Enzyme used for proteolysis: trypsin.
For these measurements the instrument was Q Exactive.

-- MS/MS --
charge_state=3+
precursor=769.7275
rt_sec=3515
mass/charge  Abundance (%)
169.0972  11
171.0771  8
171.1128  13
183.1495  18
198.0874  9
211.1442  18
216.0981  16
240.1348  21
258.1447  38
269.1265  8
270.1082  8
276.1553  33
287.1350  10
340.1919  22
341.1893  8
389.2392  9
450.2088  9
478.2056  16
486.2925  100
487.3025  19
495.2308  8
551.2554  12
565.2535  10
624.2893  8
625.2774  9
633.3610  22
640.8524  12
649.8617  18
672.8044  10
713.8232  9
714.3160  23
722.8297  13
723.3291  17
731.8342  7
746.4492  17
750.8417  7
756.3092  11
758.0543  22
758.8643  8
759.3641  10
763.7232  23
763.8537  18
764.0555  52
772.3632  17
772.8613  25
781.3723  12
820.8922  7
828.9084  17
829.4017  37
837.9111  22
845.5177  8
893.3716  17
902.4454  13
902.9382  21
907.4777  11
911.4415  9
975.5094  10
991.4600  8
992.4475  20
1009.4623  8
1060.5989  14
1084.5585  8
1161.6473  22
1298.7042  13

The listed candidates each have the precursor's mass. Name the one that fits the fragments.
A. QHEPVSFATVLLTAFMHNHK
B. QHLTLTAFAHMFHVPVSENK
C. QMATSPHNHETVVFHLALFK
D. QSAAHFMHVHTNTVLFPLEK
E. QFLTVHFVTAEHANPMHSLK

Option: D; peptide: QSAAHFMHVHTNTVLFPLEK. Totals of matched b and y ions: 1 for A, 0 for B, 0 for C, 20 for D and 0 for E.

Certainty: almost certain
Explained peaks:
276.1553	y2
389.2392	y3
486.2925	y4
633.3610	y5
746.4492	y6
845.5177	y7
1060.5989	y9
1161.6473	y10
1298.7042	y11
649.8617	y11(2+)
975.5094	y16(2+)
216.0981	b2
287.1350	b3
495.2308	b5
1009.4623	b9
624.2893	b11(2+)
731.8342	b13(2+)
781.3723	b14(2+)
837.9111	b15(2+)
911.4415	b16(2+)
258.1447	y2-H2O
640.8524	y11-H2O(2+)
198.0874	b2-H2O
269.1265	b3-H2O
270.1082	b3-NH3
478.2056	b5-NH3
625.2774	b6-NH3
756.3092	b7-NH3
893.3716	b8-NH3
991.4600	b9-H2O
992.4475	b9-NH3
565.2535	b10-NH3(2+)
672.8044	b12-NH3(2+)
722.8297	b13-H2O(2+)
723.3291	b13-NH3(2+)
772.3632	b14-H2O(2+)
772.8613	b14-NH3(2+)
828.9084	b15-H2O(2+)
829.4017	b15-NH3(2+)
902.4454	b16-H2O(2+)
902.9382	b16-NH3(2+)
763.7232	prec-H2O(3+)
764.0555	prec-NH3(3+)
183.1495	internal PL-CO
211.1442	internal PL